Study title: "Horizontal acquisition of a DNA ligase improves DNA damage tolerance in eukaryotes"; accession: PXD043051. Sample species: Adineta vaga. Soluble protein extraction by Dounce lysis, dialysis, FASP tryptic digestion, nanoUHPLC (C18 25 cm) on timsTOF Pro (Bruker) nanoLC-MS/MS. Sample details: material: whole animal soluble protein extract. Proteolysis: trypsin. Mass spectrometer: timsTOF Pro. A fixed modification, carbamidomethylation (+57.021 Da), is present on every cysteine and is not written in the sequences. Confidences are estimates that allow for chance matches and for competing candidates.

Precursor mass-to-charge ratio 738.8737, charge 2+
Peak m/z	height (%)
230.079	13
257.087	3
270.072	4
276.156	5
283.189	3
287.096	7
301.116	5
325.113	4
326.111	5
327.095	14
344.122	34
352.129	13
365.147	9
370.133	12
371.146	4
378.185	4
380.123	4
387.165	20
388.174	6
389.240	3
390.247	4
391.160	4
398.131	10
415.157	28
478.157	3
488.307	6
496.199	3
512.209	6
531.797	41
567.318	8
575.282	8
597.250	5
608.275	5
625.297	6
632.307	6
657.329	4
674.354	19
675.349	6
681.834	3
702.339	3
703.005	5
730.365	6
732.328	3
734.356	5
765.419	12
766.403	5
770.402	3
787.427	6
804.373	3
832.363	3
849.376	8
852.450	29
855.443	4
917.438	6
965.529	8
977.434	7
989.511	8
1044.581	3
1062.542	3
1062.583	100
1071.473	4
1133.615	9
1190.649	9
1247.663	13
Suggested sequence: NDGGAPISNYVIEK
Certainty: 99%
Modifications: none
Elemental formula: C64H101N17O23
Calculated monoisotopic mass: 1475.7256 Da
Mass error: +4.9 ppm
Backbone bonds with an ion: 10 of 13
From protein: non-specific serine/threonine protein kinase (XAT740_LOCUS38840, A0A815S2M2)
Measured neutral mass: 1475.733 Da
Order not fixed by the main ion series: N1-D2, N9-Y10, E13-K14
Peak identities:
230.079 b2
270.072 b3-17
276.156 y2
287.096 b3
301.116 int. DGGA
326.111 b4-18
327.095 b4-17
344.122 b4
365.147 int. SNY
387.165 a5
389.240 y3
398.131 b5-17
415.157 b5
488.307 y4
512.209 b6
531.797 y9^2
567.318 y10^2
575.282 int. PISNY
608.275 b7-17
625.297 b7
674.354 int. PISNYV
730.365 p-17^2
765.419 y6
852.450 y7
965.529 y8
1044.581 y9-18
1062.583 y9
1071.473 b11-17
1133.615 y10
1190.649 y11
1247.663 y12